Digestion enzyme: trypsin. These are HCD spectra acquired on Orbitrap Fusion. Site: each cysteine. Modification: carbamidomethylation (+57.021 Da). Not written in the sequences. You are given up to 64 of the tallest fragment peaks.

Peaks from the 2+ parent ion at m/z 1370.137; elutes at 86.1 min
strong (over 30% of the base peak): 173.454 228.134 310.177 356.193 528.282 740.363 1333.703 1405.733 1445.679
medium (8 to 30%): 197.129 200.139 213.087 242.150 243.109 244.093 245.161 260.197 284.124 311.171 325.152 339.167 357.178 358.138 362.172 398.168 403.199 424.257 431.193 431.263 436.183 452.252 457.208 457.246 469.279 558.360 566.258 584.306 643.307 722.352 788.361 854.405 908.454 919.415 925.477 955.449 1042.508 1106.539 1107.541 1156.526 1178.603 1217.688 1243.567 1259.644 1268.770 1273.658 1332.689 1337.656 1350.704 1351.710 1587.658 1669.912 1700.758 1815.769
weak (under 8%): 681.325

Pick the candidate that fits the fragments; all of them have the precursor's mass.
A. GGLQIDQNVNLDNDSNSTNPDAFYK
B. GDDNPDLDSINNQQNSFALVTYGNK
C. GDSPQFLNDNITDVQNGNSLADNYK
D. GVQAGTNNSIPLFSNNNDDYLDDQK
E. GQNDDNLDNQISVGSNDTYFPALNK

Best fit: A
Matched b and y ions: 16 for A, 0 for B, 1 for C, 3 for D and 0 for E.

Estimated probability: 0.90
Fragment ions: 200.139 is a3, 228.134 is b3, 284.124 is internal PDA, 310.177 is y2, 339.167 is b4-NH3, 356.193 is b4, 357.178 is internal QID, 358.138 is internal DQN, 398.168 is internal NPDA, 431.193 is internal PDAF, 452.252 is b5-NH3, 457.208 is internal DQNV, 457.246 is y3, 469.279 is b5, 528.282 is y4, 584.306 is b6, 643.307 is y5, 722.352 is y6-H2O, 740.363 is y6, 854.405 is y7, 908.454 is b9-NH3, 925.477 is b9, 955.449 is y8, 1156.526 is y10, 1243.567 is y11, 1587.658 is y14, 1700.758 is y15